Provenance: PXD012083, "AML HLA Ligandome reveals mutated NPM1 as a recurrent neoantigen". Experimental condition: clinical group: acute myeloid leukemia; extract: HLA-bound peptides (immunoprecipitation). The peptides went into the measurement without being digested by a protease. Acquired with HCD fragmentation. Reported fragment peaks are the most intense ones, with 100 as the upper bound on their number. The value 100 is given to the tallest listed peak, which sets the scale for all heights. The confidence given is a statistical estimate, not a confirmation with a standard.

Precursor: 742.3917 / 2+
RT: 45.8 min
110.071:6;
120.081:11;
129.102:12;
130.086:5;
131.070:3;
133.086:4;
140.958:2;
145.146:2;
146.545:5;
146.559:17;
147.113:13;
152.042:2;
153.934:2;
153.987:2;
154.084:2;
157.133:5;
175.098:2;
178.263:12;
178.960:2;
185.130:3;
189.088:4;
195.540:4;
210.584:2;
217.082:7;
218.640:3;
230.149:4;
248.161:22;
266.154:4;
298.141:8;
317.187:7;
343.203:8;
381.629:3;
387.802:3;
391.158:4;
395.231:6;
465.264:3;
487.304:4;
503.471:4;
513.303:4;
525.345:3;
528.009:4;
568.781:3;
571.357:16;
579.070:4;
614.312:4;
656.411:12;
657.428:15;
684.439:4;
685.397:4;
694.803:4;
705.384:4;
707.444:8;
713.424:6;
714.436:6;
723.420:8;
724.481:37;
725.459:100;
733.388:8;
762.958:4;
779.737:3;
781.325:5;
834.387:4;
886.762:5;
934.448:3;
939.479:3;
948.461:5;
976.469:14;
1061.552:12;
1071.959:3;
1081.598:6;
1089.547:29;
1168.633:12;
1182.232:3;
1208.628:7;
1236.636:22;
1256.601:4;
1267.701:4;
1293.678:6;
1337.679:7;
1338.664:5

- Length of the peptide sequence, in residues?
  14 residues in total.

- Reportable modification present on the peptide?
  Modifications to report: none.

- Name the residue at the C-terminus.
  Lysine, K.

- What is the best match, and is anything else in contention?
  DTVSTTRSGAIFTK (secure, 99%)

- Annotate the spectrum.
  120.081 [immonium F]; 129.102 [y1-H2O]; 130.086 [y1-NH3]; 147.113 [y1]; 189.088 [a2]; 217.082 [b2]; 230.149 [y2-H2O]; 248.161 [y2]; 298.141 [b3-H2O]; 395.231 [y3]; 705.384 [y7-H2O]; 733.388 [precursor-H2O++]; 976.469 [b10]; 1061.552 [a11]; 1081.598 [y10]; 1089.547 [b11]; 1168.633 [y11]; 1208.628 [a12]; 1236.636 [b12]; 1267.701 [y12]; 1337.679 [b13]

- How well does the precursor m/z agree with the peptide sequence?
  The error is +0.7 ppm relative to the theoretical m/z of 742.3912.

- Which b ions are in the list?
  b2, b10, b11, b12 and b13.